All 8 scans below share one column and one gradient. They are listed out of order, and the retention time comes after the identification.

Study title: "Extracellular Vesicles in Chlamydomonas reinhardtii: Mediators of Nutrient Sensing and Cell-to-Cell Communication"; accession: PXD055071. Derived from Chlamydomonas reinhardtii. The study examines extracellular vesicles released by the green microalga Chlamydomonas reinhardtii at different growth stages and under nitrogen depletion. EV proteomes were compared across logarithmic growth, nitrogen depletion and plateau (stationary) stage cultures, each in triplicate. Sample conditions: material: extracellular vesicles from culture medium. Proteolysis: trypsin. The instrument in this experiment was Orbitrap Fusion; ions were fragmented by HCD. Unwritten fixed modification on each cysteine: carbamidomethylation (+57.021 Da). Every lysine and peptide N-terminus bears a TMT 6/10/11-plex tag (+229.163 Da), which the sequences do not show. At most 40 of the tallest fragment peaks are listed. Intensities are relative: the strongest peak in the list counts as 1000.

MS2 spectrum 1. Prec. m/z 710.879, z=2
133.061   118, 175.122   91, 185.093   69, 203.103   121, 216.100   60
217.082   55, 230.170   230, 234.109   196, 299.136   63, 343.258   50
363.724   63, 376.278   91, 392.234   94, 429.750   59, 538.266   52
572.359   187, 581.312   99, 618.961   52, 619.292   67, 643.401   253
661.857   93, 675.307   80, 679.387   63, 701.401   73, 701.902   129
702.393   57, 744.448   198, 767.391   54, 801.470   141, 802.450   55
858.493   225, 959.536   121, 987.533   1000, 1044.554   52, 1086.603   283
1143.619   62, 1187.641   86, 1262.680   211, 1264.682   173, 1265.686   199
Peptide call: LTGAATGGEVTTN
Confidence in the match: near certain
Fragment matches: 987.533 = b9; 1086.603 = b10; 643.401 = b5; 230.170 = intact tag; 858.493 = b8; 744.448 = b6; 234.109 = y2; 572.359 = b4; 801.470 = b7; 203.103 = int. TT; 959.536 = a9; 133.061 = y1; 1187.641 = b11; 185.093 = int. TT-H2O; 216.100 = y2-H2O; 217.082 = y2-NH3; 343.258 = b1
Recorded at 14.4 min

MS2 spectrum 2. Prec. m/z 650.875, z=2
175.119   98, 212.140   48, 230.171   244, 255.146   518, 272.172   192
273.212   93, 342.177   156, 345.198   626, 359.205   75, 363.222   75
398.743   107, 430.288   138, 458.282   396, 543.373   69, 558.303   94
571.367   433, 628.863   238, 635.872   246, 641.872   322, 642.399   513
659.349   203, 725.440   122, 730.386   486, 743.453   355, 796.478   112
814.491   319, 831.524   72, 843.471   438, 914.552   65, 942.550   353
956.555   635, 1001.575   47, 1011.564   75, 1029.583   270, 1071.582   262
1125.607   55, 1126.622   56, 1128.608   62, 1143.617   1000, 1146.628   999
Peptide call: DLLATAQSPR
Confidence in the match: near certain
Fragment matches: 956.555 = y9; 345.198 = b1; 255.146 = y2-NH3; 642.399 = b4; 730.386 = y7; 843.471 = y8; 571.367 = b3; 458.282 = b2; 743.453 = b5; 942.550 = b7; 641.872 = p-H2O^2; 814.491 = b6; 1029.583 = b8; 230.171 = intact tag; 659.349 = y6; 272.172 = y2; 342.177 = y3-NH3; 430.288 = a2; 725.440 = b5-H2O; 796.478 = b6-H2O; 175.119 = y1; 558.303 = y5; 1011.564 = b8-H2O; 359.205 = y3; 543.373 = a3; 914.552 = a7
Recorded at 16.8 min

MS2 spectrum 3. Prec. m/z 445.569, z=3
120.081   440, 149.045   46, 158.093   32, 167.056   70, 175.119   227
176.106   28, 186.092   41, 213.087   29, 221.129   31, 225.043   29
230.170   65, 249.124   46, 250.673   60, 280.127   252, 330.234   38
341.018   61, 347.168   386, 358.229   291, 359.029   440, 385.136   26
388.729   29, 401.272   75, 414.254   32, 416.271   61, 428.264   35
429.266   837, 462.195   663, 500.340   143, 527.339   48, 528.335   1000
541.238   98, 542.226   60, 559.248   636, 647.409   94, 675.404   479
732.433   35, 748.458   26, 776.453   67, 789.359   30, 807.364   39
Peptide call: QAVFTPN[Deamidated]GDR
Confidence in the match: near certain
Fragment matches: 528.335 = b3; 429.266 = b2; 462.195 = y4; 559.248 = y5; 675.404 = b4; 120.081 = imm. F; 347.168 = y3; 358.229 = b1; 280.127 = y5^2; 175.119 = y1; 500.340 = a3; 541.238 = y5-H2O; 647.409 = a4; 401.272 = a2; 776.453 = b5; 230.170 = intact tag; 542.226 = y5-NH3; 249.124 = int. FT; 807.364 = y7; 330.234 = a1; 158.093 = y1-NH3; 221.129 = int. FT-CO; 789.359 = y7-H2O; 213.087 = int. PN[Deamidated]; 748.458 = a5; 385.136 = int. PN[Deamidated]GD
Recorded at 13.5 min

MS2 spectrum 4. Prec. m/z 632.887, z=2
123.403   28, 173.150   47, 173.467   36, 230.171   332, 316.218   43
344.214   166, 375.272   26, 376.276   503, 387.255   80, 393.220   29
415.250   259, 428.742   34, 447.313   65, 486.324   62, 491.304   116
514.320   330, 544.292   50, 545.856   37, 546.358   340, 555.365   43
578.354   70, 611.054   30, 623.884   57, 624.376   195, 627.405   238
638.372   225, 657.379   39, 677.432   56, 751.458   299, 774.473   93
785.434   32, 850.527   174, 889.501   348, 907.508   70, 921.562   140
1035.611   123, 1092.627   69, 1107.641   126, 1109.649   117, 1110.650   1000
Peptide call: NAVLFDK
Confidence in the match: near certain
Fragment matches: 376.276 = y1; 889.501 = b6; 230.171 = intact tag; 514.320 = b3; 751.458 = y4; 415.250 = b2; 627.405 = b4; 638.372 = y3; 624.376 = p-NH3^2; 850.527 = y5; 344.214 = b1; 921.562 = y6; 491.304 = y2; 774.473 = b5; 387.255 = a2; 486.324 = a3; 623.884 = p-H2O^2; 316.218 = a1
Recorded at 22.5 min

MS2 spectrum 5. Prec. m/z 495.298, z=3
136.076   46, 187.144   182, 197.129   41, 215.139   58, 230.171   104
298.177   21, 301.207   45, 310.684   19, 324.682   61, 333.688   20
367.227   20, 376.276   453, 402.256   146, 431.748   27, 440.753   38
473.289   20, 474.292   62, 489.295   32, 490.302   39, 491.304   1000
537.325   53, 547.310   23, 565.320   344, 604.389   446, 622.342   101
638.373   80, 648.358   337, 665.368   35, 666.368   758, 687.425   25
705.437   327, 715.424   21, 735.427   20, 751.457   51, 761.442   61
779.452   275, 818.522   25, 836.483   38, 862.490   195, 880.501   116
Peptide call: ATYTLTLDK
Confidence in the match: near certain
Fragment matches: 491.304 = y2; 666.368 = b4; 376.276 = y1; 604.389 = y3; 565.320 = b3; 648.358 = b4-H2O; 705.437 = y4; 779.452 = b5; 862.490 = b6-H2O; 187.144 = int. TL-CO; 402.256 = b2; 880.501 = b6; 230.171 = intact tag; 638.373 = a4; 761.442 = b5-H2O; 215.139 = int. TL; 537.325 = a3; 751.457 = a5; 136.076 = imm. Y; 301.207 = b1; 197.129 = int. TL-H2O; 489.295 = p-H2O^3; 687.425 = y4-H2O; 818.522 = y5; 547.310 = b3-H2O; 473.289 = y2-H2O
Recorded at 23.6 min

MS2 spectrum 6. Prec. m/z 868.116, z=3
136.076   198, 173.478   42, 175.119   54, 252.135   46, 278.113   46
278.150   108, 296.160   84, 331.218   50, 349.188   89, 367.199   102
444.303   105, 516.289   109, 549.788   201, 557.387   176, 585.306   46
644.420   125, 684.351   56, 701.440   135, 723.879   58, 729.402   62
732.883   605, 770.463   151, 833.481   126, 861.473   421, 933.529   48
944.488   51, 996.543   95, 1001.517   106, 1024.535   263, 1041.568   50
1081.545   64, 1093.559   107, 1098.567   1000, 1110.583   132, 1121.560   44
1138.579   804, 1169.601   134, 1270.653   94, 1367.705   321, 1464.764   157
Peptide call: TILSGCYNPPTAPGSQNVGNAVR
Confidence in the match: near certain
Fragment matches: 1098.567 = y11; 1138.579 = b8; 732.883 = y15^2; 861.473 = b6; 1367.705 = y14; 1024.535 = b7; 549.788 = y11^2; 136.076 = imm. Y; 557.387 = b3; 1464.764 = y15; 701.440 = b5; 1169.601 = y12; 1110.583 = a8; 833.481 = a6; 644.420 = b4; 516.289 = y5; 278.150 = int. PPT-H2O; 1001.517 = y10; 444.303 = b2; 367.199 = int. PPTA; 996.543 = a7; 1270.653 = y13; 296.160 = int. PPT; 1081.545 = y11-NH3; 729.402 = y7; 723.879 = y15-H2O^2; 684.351 = y14^2; 175.119 = y1; 944.488 = y9; 331.218 = b1; 278.113 = int. YN; 585.306 = y12^2; 1121.560 = b8-NH3
Recorded at 23.0 min

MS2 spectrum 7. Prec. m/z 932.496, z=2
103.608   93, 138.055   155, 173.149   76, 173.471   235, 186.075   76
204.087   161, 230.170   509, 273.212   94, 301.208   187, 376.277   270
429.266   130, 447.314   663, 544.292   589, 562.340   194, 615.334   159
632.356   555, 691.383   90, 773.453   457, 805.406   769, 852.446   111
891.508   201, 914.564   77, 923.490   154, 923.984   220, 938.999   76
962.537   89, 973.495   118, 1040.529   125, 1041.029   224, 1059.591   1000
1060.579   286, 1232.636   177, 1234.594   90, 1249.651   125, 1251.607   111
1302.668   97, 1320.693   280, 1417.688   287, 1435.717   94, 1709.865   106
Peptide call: AQDAW[Trp->Kynurenin]PASLEDAK
Confidence in the match: very likely
Fragment matches: 1059.591 = y8; 805.406 = b5; 447.314 = y2; 544.292 = b3; 230.170 = intact tag; 1417.688 = b11; 1320.693 = y10; 376.277 = y1; 923.984 = p-NH3^2; 891.508 = y6; 562.340 = y3; 301.208 = b1; 1232.636 = y9-NH3; 615.334 = b4; 923.490 = p-H2O^2; 429.266 = b2; 973.495 = b7; 1302.668 = b10; 273.212 = a1; 1435.717 = y11; 691.383 = y4; 962.537 = y7
Recorded at 22.6 min

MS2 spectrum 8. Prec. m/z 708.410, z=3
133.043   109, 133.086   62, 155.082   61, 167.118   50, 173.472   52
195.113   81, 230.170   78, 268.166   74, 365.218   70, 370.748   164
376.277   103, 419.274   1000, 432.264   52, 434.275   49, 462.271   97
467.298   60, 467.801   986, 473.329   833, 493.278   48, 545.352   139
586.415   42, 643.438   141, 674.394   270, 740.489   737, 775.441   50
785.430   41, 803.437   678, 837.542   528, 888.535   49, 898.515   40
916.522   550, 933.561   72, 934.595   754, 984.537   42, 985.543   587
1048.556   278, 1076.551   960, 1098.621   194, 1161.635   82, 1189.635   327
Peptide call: TTLEELCIPPPGLPK
Confidence in the match: near certain
Fragment matches: 419.274 = y6^2; 467.801 = y7^2; 1076.551 = b7; 473.329 = y2; 934.595 = y7; 740.489 = y5; 803.437 = b5; 916.522 = b6; 837.542 = y6; 1189.635 = b8; 1048.556 = a7; 674.394 = b4; 370.748 = y5^2; 643.438 = y4; 545.352 = b3; 133.043 = imm. C(cam); 376.277 = y1; 462.271 = int. PPPGL; 1161.635 = a8; 195.113 = int. PP; 230.170 = intact tag; 268.166 = int. PGL; 365.218 = int. PPGL; 155.082 = int. PG; 432.264 = b2; 167.118 = int. PP-CO; 775.441 = a5; 586.415 = y3; 785.430 = b5-H2O; 898.515 = b6-H2O
Recorded at 32.5 min